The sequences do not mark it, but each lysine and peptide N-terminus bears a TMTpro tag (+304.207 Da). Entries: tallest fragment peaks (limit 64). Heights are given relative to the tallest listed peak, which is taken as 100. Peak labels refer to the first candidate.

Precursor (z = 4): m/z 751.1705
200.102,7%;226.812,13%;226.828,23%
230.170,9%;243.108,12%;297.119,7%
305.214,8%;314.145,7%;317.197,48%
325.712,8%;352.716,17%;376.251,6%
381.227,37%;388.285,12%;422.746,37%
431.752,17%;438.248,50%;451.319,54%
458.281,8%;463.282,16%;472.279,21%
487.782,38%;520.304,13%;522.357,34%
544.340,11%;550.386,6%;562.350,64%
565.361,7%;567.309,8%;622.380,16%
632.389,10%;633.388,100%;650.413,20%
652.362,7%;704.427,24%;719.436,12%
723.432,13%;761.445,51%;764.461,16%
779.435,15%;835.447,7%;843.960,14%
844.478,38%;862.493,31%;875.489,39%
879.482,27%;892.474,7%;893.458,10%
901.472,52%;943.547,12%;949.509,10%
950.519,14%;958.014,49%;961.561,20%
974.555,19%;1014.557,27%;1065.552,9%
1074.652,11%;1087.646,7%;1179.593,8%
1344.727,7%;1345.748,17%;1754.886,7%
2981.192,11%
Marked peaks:
| m/z | ion |
|---|---|
| 451.319 | y1 +K |
| 565.361 | y2 +N |
| 622.380 | y3 +G |
| 723.432 | y4 +T |
| 779.435 | y9 2+ |
| 843.960 | y10 2+ +E |
| 901.472 | y11 2+ +N(deam) |
| 958.014 | y12 2+ +L |
| 1014.557 | y13 2+ +I |
| 376.251 | b1 +A |
| 463.282 | b2 +S |
| 562.350 | b3 +V |
| 633.388 | b4 +A |
| 761.445 | b5 +Q |
| 875.489 | b6 +N |
| 974.555 | b7 +V |
| 1087.646 | b8 +I |
| 892.474 | y6-NH3 |
| 835.447 | y10-NH3 2+ |
| 949.509 | y12-NH3 2+ |
| 544.340 | b3-H2O |
| 200.102 | internal AQ |
| 243.108 | internal QN |
| 314.145 | internal AQN |
| 305.214 | intact tag |
Top hit: ASVAQNVILN(deam)ETKDDATGNK 99%
Chemical formula: C110[13C]21H220N28[15N]6O44; Calculated monoisotopic mass: 3000.6549 Da; Share of listed intensity explained: 46%; Bonds covered: 15 of 19; From protein: Major outer membrane protein (Bd0427, Q6MQN4); Taxon: Bdellovibrio bacteriovorus; Measured neutral mass: 3000.653 Da

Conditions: Protease for the digest: trypsin. Mass spectrometer: Orbitrap Fusion Lumos.